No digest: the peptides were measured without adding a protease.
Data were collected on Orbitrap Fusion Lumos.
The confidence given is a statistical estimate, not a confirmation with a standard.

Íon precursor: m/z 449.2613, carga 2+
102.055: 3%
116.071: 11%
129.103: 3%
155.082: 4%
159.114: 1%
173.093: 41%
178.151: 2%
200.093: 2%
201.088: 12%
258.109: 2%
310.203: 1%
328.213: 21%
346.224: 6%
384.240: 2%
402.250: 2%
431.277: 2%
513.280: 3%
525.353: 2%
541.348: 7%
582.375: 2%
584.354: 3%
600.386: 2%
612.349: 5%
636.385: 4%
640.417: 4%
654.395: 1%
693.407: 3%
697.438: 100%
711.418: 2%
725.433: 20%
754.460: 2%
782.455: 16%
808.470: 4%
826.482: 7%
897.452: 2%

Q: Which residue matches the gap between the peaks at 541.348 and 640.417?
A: Difference 99.069, in line with valine (V) (residue mass 99.068).

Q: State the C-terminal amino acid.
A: P (proline).

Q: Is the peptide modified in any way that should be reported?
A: No reportable modification.

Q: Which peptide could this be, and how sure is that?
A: AEGVRVLGP [very high, 99%]

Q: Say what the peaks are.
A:
ion	m/z
y1	116.07
y2	173.09
y5	541.35
y6	640.42
y7	697.44
y8	826.48
b2	201.09
b3	258.11
b5	513.28
b6	612.35
b7	725.43
b8	782.46
y2-H2O	155.08
y8-H2O	808.47
a6	584.35
a8	754.46
imm. E	102.06